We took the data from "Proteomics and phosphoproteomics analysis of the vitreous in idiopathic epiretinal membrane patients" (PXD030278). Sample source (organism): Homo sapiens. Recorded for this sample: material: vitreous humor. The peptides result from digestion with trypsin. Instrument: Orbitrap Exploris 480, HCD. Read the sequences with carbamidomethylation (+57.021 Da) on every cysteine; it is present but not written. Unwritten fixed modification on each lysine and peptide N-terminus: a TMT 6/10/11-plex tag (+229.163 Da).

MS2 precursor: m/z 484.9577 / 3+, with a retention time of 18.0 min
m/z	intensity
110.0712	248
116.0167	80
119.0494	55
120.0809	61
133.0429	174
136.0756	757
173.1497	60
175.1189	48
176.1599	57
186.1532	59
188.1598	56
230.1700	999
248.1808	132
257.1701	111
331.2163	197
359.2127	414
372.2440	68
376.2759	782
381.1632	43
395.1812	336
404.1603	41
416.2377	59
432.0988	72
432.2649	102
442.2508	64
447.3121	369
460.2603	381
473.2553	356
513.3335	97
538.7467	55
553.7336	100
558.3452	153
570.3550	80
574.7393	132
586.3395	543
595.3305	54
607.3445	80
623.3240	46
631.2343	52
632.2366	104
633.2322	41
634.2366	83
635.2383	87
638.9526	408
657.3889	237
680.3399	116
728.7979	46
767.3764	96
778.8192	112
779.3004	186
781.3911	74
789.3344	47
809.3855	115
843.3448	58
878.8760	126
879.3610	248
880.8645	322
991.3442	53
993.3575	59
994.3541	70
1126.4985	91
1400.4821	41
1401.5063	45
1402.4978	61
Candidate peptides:
* ENLPISGHK 0.99
Molecular formula: C59[13C]8H111N15[15N]2O18
Monoisotopic mass: 1451.8502 Da
Matched intensity: 40%
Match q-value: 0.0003
Taxon: Homo sapiens
Stretches of unproven order: P4-I5
Peaks accounted for: 110.0712 [imm. H], 230.1700 [intact tag], 257.1701 [y2²⁺], 331.2163 [a1], 359.2127 [b1], 376.2759 [y1], 473.2553 [b2], 513.3335 [y2], 558.3452 [a3], 570.3550 [y3], 586.3395 [b3], 657.3889 [y4]